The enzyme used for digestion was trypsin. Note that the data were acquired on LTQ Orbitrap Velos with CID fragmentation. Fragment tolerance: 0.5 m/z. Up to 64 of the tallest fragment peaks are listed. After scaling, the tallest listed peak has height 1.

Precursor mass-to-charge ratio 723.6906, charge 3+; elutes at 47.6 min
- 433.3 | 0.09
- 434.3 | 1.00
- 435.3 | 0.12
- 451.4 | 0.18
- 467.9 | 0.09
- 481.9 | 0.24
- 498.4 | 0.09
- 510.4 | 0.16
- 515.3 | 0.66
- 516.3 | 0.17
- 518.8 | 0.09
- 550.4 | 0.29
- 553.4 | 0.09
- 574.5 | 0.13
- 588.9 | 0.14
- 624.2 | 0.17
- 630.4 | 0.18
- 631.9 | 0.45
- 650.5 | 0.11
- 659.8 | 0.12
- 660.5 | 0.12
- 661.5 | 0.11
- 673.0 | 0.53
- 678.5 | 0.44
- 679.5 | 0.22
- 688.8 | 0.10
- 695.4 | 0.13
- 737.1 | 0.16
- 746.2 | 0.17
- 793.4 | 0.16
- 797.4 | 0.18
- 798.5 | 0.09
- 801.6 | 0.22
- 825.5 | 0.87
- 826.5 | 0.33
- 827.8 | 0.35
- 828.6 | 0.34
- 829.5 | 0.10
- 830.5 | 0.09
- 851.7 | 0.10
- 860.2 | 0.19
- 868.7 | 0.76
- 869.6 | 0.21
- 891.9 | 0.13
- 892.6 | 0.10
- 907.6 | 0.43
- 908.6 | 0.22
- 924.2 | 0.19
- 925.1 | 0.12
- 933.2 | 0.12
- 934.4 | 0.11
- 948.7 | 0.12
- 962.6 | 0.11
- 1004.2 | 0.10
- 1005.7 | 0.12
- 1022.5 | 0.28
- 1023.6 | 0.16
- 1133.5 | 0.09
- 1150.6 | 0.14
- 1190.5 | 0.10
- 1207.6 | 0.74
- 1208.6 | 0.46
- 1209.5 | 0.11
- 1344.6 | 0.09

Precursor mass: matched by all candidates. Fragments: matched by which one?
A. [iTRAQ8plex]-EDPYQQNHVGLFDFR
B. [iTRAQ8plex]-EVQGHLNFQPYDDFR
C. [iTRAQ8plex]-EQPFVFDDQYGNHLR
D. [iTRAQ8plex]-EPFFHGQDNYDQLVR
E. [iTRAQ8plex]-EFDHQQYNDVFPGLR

Selected: D, [iTRAQ8plex]-EPFFHGQDNYDQLVR.

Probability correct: 99%
Interpreted peaks: b(1)+ (434.3) | b(1)+ 13C (435.3) | b(5)++ (481.9) | y(4)-NH3+ (498.4) | b(6)++ (510.4) | y(4)+ (515.3) | y(4)+ 13C (516.3) | b(7)++ (574.5) | y(5)+ (630.4) | b(8)++ (631.9) | a(3)+ (650.5) | y(11)++ (673.0) | b(3)+ (678.5) | b(3)+ 13C (679.5) | y(6)+ (793.4) | b(4)+ (825.5) | b(4)+ 13C (826.5) | b(11)++ (827.8) | y(14)++ (868.7) | b(12)++ (891.9) | y(7)+ (907.6) | y(7)+ 13C (908.6) | b(13)++ (948.7) | b(5)+ (962.6) | y(8)+ (1022.5) | y(8)+ 13C (1023.6) | y(9)-NH3+ (1133.5) | y(9)+ (1150.6) | y(10)+ (1207.6) | y(10)+ 13C (1208.6) | y(11)+ (1344.6)